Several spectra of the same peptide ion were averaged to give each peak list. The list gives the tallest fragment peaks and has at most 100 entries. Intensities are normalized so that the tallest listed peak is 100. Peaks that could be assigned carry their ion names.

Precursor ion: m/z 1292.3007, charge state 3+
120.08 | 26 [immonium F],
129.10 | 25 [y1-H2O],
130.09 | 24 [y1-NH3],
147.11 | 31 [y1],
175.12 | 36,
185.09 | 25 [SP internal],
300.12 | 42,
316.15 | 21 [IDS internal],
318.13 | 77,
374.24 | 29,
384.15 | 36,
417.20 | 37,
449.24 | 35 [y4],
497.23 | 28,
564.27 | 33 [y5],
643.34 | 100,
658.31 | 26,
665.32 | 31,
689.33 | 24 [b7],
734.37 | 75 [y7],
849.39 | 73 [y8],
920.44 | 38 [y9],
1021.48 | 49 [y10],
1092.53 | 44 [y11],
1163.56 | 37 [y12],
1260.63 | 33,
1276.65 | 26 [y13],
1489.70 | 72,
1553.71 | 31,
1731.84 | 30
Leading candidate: FAGDLGQLVAGQIM(ox)QSPAGQTQQGQALAATAN(deam)GIDSNTK (90%)
Formula: C162H264N48O60S
Explained intensity: 49%
Source protein: Long-chain fatty acid transport protein (fadL, P10384)
Protein positions: 183-221
Species: Escherichia coli
Residues the ladder does not order: F1-Q7, L8-A26, G33-I34, S36-T38

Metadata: The sample is from Escherichia coli. The technique used to fragment the peptides was HCD.